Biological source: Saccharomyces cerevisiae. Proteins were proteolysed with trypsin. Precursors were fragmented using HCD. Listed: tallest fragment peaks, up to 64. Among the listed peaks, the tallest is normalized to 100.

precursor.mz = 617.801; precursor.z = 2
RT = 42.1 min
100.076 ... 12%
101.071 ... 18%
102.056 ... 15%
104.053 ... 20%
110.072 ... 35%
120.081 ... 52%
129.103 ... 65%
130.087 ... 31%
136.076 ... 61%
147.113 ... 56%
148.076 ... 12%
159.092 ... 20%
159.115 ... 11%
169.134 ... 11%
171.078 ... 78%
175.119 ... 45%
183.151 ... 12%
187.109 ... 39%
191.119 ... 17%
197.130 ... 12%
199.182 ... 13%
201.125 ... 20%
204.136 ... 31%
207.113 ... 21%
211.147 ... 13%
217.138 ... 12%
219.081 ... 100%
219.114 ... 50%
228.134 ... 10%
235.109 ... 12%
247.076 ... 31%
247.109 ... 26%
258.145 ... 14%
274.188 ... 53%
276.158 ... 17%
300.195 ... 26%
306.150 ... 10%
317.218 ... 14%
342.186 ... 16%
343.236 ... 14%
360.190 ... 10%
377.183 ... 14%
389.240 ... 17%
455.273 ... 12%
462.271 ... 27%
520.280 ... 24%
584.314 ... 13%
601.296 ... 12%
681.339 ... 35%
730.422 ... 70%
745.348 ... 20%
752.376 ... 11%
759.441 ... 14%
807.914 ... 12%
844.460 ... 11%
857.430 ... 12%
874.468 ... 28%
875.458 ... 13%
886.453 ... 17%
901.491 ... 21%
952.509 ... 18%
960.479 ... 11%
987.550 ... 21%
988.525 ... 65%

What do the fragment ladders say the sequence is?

From precursor m/z 617.801 and charge 2+, the neutral mass comes to 1233.587 Da.

From a start of water plus a proton (19.018), the y ions read from the C-terminal end:
y1 147.113: +128.095 = K
y2 276.158: +129.045 = E
y3 389.240: +113.082 = L/I
y4 520.280: +131.040 = M
y6 730.422: +210.142 = perhaps L/I + P (order unknown)
y7 844.460: +114.038 = N
y8 901.491: +57.031 = G
y9 988.525: +87.034 = S
Mass difference, last y ion to MH+: 246.07 = perhaps D + M (order unknown)

Result: (246.07 Da)SGN(210.142 Da)MLEK, incomplete where a mass is shown. L is written for L/I.

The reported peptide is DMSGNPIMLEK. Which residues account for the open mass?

246.07 Da is DM, whose residues add up to 246.067.
210.142 Da is PI, whose residues add up to 210.137.
The peptide's calculated mass is 1233.573 Da.

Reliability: strong, 90%
Peak identities:
- 102.06: imm. E
- 104.05: imm. M
- 129.10: y1-H2O
- 130.09: y1-NH3
- 147.11: y1
- 219.08: a2
- 247.08: b2
- 258.15: y2-H2O
- 276.16: y2
- 342.19: internal-PIM
- 389.24: y3
- 455.27: internal-PIML
- 520.28: y4
- 584.31: internal-PIMLE
- 730.42: y6
- 844.46: y7
- 901.49: y8
- 988.53: y9